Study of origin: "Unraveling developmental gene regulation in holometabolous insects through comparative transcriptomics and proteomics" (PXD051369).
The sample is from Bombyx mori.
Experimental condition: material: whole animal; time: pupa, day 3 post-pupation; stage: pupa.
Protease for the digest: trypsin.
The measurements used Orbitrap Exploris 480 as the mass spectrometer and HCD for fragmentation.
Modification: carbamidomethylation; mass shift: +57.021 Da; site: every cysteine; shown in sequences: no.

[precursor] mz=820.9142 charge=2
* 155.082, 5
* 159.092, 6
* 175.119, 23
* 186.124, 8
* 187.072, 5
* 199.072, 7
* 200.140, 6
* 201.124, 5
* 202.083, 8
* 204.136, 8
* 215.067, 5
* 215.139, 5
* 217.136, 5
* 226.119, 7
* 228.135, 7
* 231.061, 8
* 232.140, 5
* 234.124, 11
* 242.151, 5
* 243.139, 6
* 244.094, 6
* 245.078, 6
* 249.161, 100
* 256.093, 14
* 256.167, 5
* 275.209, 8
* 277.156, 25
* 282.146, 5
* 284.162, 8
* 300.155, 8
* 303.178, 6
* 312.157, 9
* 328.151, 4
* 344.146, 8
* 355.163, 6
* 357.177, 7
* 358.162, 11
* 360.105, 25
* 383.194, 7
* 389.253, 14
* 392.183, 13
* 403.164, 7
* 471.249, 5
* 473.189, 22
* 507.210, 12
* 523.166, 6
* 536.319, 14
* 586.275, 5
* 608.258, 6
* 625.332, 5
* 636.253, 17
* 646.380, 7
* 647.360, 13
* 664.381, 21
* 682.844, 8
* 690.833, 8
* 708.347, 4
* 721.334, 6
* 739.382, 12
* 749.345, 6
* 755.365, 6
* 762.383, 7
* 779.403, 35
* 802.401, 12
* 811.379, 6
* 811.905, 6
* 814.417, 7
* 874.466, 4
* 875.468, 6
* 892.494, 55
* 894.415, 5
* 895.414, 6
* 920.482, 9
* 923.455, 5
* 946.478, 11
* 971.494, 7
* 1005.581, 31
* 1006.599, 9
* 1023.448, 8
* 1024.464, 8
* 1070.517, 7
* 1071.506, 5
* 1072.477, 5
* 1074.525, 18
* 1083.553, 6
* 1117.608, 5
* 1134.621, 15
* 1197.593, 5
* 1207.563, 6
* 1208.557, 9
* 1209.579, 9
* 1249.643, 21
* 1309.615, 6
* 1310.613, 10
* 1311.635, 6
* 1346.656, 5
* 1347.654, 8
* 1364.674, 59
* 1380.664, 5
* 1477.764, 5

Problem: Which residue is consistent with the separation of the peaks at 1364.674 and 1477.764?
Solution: Delta = 113.090; match: leucine or isoleucine (L/I) (residue mass 113.084).

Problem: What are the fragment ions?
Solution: 231.061: DD internal; 244.094: DQ internal; 245.078: DE internal; 249.161: a2; 275.209: y2; 277.156: b2; 344.146: LDD internal; 357.177: LDQ internal; 358.162: DEI internal; 360.105: DDE internal; 389.253: y3; 392.183: b3; 471.249: DEIL internal; 473.189: LDDE internal; 507.210: b4; 536.319: y4; 608.258: a5; 625.332: y10++; 636.253: b5; 647.360: y5-NH3; 664.381: y5; 682.844: y11++; 739.382: y12++; 749.345: b6; 762.383: y6-NH3; 779.403: y6; 811.905: precursor-H2O++; 875.468: y7-NH3; 892.494: y7; 1005.581: y8; 1117.608: y9-NH3; 1134.621: y9; 1249.643: y10; 1346.656: y11-H2O; 1347.654: y11-NH3; 1364.674: y11; 1477.764: y12

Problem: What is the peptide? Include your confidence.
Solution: YLDDEILDQFNKK
Match confidence: 0.99
Lower-ranked matches: n/a

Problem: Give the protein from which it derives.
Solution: Ketosynthase family 3 (KS3) domain-containing protein (A0A8R2M228), residues 2277 to 2289 (not unique: other genes encoding it, 2).